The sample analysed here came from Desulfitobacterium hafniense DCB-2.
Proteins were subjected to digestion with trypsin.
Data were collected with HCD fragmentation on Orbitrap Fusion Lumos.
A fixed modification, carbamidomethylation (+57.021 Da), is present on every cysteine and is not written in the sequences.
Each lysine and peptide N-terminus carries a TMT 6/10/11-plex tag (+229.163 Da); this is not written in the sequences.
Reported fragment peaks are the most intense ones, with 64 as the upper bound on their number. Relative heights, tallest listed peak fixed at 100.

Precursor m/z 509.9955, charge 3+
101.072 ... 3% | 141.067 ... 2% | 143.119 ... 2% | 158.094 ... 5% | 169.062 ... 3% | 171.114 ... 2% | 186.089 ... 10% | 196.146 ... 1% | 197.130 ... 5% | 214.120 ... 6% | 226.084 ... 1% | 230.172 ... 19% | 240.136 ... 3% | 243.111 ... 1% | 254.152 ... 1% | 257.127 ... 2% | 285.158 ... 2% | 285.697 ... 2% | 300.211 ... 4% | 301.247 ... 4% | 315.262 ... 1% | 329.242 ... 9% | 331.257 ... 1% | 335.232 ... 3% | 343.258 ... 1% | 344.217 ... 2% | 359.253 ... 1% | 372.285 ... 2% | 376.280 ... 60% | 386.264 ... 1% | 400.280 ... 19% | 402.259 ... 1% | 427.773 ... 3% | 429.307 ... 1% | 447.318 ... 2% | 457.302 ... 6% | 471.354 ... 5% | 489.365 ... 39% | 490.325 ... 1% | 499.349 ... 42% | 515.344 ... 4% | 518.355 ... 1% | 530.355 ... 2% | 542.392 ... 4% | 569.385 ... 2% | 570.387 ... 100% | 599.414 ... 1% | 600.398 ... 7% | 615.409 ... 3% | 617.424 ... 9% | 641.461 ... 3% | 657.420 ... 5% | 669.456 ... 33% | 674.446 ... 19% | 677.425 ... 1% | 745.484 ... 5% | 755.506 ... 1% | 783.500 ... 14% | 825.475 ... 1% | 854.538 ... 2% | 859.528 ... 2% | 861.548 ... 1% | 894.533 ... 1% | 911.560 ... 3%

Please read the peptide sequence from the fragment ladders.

The uncharged mass of the precursor at m/z 509.9955 (3+) is 1526.965 Da.

The y series is read from the C-terminus and starts from water plus a proton (19.018):
y1 376.280: +357.262 = K(+229.16)
y2 489.365: +113.085 = L/I
y3 617.424: +128.059 = Q
y4 674.446: +57.022 = G
y5 745.484: +71.038 = A
y6 859.528: +114.044 = N
MH+ minus the last y ion: 668.44 = an unassigned stretch

Take a proton (1.007) as the start and read the b series from the N-terminus:
b1 329.242: +328.235 = V with the terminal +229.16
b2 400.280: +71.038 = A
b3 499.349: +99.069 = V
b4 570.387: +71.038 = A
b5 669.456: +99.069 = V
b6 783.500: +114.044 = N
b7 854.538: +71.038 = A
b8 911.560: +57.022 = G
From: last b ion; to: whole peptide (MH+ - H2O); difference: 598.40 = an unassigned stretch

Match = VAVAVNAGQIK, mass (calc.) = 1526.955 Da. These steps cannot tell L from I.

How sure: confident, 99%
Annotation: 101.072 Imm-Q, 143.119 internal AV-CO, 158.094 internal NA-CO, 171.114 internal AV, 186.089 internal NA, 214.120 internal VN, 230.172 tag ion, 243.111 internal NAG, 257.127 internal AGQ, 285.158 internal AVN, 301.247 a1+, 329.242 b1+, 359.253 y1-NH3+, 372.285 a2+, 376.280 y1+, 400.280 b2+, 471.354 a3+, 489.365 y2+, 499.349 b3+, 542.392 a4+, 570.387 b4+, 599.414 y3-H2O+, 600.398 y3-NH3+, 617.424 y3+, 641.461 a5+, 657.420 y4-NH3+, 669.456 b5+, 674.446 y4+, 745.484 y5+, 755.506 a6+, 783.500 b6+, 854.538 b7+, 859.528 y6+, 894.533 b8-NH3+, 911.560 b8+